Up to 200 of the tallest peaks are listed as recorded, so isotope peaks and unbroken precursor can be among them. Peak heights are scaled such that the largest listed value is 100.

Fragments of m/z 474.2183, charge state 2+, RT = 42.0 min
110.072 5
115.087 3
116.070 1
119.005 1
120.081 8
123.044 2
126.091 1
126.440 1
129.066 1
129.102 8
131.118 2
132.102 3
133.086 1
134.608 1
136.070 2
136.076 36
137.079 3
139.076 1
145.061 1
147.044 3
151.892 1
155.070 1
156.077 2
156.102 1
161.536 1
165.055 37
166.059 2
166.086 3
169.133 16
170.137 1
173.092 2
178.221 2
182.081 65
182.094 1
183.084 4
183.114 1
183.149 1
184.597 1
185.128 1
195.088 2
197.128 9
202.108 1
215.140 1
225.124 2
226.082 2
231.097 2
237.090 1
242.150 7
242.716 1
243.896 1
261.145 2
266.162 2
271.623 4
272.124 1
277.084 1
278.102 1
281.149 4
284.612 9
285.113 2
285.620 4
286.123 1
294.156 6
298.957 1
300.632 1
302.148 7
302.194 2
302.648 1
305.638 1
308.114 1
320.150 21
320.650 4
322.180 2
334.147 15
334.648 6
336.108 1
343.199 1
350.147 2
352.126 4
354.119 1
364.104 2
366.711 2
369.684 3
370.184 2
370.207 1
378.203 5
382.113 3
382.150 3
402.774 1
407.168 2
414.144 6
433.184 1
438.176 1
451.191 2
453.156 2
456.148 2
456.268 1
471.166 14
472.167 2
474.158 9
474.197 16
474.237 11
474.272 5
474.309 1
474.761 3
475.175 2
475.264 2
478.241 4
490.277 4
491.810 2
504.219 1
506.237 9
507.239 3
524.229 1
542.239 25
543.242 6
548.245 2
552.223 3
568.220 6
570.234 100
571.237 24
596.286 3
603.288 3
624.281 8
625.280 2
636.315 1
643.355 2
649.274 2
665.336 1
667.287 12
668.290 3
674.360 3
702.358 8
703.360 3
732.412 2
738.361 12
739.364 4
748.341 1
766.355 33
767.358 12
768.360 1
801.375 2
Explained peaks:
182.081 y1 +Y
281.149 y2 +V
378.203 y3 +P
277.084 b2 +M(+15.99)E
414.144 b3 +H
471.166 b4 +G
570.234 b5 +V
285.620 b5++
667.287 b6 +P
334.147 b6++
766.355 b7 +V
350.147 b3-CH4SO
407.168 b4-CH4SO
453.156 b4-H2O
506.237 b5-CH4SO
552.223 b5-H2O
603.288 b6-CH4SO
649.274 b6-H2O
702.358 b7-CH4SO
748.341 b7-H2O
542.239 a5
738.361 a7
169.133 VP-CO internal
195.088 HG internal
197.128 VP internal
294.156 HGV internal
110.072 H immonium
136.076 Y immonium
137.079 Y immonium M+1
170.137 VP-CO internal M+1
183.084 y1 M+1
286.123 b5++ M+1
334.648 b6++ M+1
472.167 b4 M+1
507.239 b5-CH4SO M+1
543.242 a5 M+1
571.237 b5 M+1
668.290 b6 M+1
703.360 b7-CH4SO M+1
739.364 a7 M+1
767.358 b7 M+1
768.360 b7 M+2
Proposed peptide: M(+15.99)EHGVPVY (0.99)
Elemental formula: C42H62N10O13S | Mass error: +0.2 ppm | From protein: Lysine-specific demethylase 5A (KDM5A, P29375) | Residues: 546-553 | Protein's organism: Homo sapiens | Precursor neutral mass: 946.422 Da | Residues the ladder does not order: M1-E2

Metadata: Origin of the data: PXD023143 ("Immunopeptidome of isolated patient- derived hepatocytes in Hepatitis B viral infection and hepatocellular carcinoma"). The sample comes from Homo sapiens. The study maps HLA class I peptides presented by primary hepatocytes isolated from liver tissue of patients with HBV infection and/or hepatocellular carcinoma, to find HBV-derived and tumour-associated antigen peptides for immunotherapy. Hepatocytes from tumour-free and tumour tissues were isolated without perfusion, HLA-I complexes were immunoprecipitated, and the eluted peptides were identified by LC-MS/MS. Conditions of this sample: extract: HLA-I bound peptides (immunoprecipitation). Enzyme: none (no digestion step). Tandem mass spectra were obtained on Orbitrap Fusion Lumos by means of HCD fragmentation.